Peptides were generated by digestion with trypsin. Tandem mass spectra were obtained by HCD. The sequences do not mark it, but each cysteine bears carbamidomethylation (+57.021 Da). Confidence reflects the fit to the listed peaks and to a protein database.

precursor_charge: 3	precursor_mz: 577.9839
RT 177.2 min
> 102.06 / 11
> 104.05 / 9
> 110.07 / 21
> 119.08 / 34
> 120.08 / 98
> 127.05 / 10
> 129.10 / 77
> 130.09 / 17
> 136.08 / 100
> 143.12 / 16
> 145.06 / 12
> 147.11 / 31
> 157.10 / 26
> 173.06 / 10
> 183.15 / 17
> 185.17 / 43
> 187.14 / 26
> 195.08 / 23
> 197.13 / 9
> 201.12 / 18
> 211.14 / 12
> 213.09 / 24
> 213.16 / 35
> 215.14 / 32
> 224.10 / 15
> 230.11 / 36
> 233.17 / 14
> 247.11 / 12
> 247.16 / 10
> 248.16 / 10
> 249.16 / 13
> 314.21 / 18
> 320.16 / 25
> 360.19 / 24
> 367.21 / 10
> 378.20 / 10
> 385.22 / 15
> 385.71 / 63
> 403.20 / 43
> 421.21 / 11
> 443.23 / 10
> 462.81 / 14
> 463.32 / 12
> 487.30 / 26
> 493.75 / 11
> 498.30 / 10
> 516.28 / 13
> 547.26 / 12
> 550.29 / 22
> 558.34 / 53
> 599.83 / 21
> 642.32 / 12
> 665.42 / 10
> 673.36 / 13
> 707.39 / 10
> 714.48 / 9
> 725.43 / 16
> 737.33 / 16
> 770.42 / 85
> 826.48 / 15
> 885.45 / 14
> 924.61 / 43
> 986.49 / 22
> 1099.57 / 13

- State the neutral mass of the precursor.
  In daltons, 1730.930, from (m/z − 1.00728) × 3.

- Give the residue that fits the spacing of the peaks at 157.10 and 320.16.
  The peaks are 163.06 apart, matching tyrosine (Y) with residue mass 163.06.

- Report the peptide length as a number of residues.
  Length: 15 residues.

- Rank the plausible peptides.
  [Carbamyl]-LYTLVLTDPDAPSRK
Confidence: 99%

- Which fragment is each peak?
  [(129.10, "a1"), (130.09, "y1-NH3"), (136.08, "imm(Y)"), (147.11, "y1"), (157.10, "b1"), (185.17, "internal LV-CO"), (187.14, "internal TL-CO"), (197.13, "internal TL-H2O"), (213.09, "internal DP"), (213.16, "internal LV"), (215.14, "internal TL"), (314.21, "internal TLV"), (320.16, "b2"), (360.19, "internal YTL-H2O"), (378.20, "internal YTL"), (385.71, "y7²⁺"), (403.20, "b3-H2O"), (421.21, "b3"), (443.23, "y8²⁺"), (487.30, "y4"), (493.75, "y9²⁺"), (516.28, "b4-H2O"), (550.29, "y10²⁺"), (558.34, "y5"), (599.83, "y11²⁺"), (673.36, "y6"), (770.42, "y7"), (885.45, "y8"), (986.49, "y9"), (1099.57, "y10")]

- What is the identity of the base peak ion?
  The ion imm(Y) gives the peak at m/z 136.08; it corresponds to the immonium ion of tyrosine.

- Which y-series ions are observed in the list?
  y1, y4, y5, y6, y7, y8, y9, y10 and y11.